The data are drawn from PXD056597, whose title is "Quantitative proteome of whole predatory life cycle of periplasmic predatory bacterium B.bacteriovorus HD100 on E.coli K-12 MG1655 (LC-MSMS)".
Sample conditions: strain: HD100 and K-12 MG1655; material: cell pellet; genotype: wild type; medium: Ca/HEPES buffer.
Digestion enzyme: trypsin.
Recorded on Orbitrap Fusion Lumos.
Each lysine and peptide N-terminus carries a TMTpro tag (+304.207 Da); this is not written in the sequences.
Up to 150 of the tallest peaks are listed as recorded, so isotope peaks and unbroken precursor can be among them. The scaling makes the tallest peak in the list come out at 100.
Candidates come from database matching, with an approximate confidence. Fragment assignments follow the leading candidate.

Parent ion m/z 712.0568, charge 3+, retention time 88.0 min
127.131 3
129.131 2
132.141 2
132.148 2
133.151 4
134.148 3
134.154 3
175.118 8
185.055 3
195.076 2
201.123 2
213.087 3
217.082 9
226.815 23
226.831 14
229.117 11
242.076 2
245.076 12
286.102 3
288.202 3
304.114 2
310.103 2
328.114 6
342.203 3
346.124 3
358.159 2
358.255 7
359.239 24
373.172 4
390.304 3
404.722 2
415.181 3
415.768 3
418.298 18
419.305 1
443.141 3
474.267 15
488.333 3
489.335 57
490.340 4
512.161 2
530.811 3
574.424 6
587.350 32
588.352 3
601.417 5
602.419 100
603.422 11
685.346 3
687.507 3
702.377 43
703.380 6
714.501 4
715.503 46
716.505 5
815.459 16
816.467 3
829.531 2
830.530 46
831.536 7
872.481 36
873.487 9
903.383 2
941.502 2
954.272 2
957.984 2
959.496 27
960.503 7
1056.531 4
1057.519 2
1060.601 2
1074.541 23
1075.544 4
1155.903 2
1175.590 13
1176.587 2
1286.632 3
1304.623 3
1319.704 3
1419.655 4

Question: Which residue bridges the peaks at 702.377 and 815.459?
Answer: The residue mass of leucine or isoleucine (L/I) is 113.084, which matches the gap of 113.082.

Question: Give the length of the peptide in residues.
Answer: Residue count: 17.

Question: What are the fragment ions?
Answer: 127.131 (tag reporter) | 129.131 (tag reporter) | 132.141 (tag reporter) | 132.148 (tag reporter) | 133.151 (tag reporter) | 134.148 (tag reporter) | 134.154 (tag reporter) | 175.118 (y1) | 201.123 (internal LD-CO) | 217.082 (internal TD) | 229.117 (internal LD) | 245.076 (internal DE) | 286.102 (internal TDS-H2O) | 288.202 (y2) | 304.114 (internal TDS) | 328.114 (internal DET-H2O) | 342.203 (internal LLD) | 346.124 (internal DET) | 358.159 (internal LDE) | 359.239 (y3) | 373.172 (internal DSGL) | 390.304 (a1) | 415.181 (internal DIDA) | 418.298 (b1) | 474.267 (y4) | 489.335 (b2) | 490.340 (b2 iso1) | 574.424 (a3) | 587.350 (y5) | 588.352 (y5 iso1) | 602.419 (b3) | 603.422 (b3 iso1) | 685.346 (y6-NH3) | 687.507 (a4) | 702.377 (y6) | 703.380 (y6 iso1) | 715.503 (b4) | 716.505 (b4 iso1) | 815.459 (y7) | 816.467 (y7 iso1) | 830.530 (b5) | 831.536 (b5 iso1) | 872.481 (y8) | 873.487 (y8 iso1) | 941.502 (y9-H2O) | 1056.531 (y10-H2O) | 1057.519 (y10-NH3) | 1074.541 (y10) | 1075.544 (y10 iso1) | 1175.590 (y11) | 1176.587 (y11 iso1) | 1286.632 (y12-H2O) | 1304.623 (y12) | 1319.704 (b10) | 1419.655 (y13)

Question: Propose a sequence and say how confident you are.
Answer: LALLDETDSGLDIDALR, confident